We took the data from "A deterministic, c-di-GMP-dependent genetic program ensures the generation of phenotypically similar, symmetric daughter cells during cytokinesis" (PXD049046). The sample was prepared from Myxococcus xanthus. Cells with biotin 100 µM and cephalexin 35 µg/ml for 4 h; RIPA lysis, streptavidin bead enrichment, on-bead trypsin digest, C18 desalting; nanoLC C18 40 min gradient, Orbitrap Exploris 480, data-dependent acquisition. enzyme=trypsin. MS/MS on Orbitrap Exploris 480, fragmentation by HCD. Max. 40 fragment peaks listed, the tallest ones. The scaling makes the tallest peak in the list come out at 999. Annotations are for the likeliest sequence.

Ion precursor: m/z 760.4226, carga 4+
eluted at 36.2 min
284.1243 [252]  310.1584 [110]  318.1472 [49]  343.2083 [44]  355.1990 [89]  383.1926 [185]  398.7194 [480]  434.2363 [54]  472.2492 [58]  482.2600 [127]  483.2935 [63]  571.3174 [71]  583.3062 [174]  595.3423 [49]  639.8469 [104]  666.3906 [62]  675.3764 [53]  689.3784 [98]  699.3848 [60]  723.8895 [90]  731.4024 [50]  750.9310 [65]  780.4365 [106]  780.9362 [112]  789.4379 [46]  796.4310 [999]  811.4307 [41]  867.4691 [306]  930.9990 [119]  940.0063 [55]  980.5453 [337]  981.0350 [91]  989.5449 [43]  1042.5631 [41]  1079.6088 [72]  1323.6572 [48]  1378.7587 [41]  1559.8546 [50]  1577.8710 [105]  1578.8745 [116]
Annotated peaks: 343.21 y3, 472.25 y4, 571.32 y5, 699.38 y6, 796.43 y7, 398.72 y7^2+, 867.47 y8, 434.24 y8^2+, 980.55 y9, 1079.61 y10, 731.40 y14^2+, 483.29 b5, 811.43 b8, 583.31 b9^2+, 639.85 b10^2+, 689.38 b11^2+, 1577.87 b13, 789.44 b13^2+, 931.00 b16^2+, 482.26 y9-NH3^2+, 723.89 b12-H2O^2+, 1559.85 b13-H2O, 780.44 b13-H2O^2+, 780.94 b13-NH3^2+, 284.12 int PAD, 355.20 int SPAV, 383.19 int PADV, 595.34 int PADVVL, 1578.87 b13 isotope
Assignment: KSPAVQAEK(+226.08)LVSIPADVVLAPQVEAPR
Confidence in the match: 85%
Elemental formula: C136H228N36O40S; Calculated mass: 3037.6634 Da; Precursor mass error: -0.7 ppm; Explained intensity: 87%; Bonds covered: 15 of 26; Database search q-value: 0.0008; Source protein: Phosphoribosyl transferase (HNV28_31810, A0A7Y4IP55); Location: 39-65; Neutral mass: 3037.661 Da; Residues whose order the peaks leave open: K1-V5, Q6-E8, S12-I13, P14-D16, A25-R27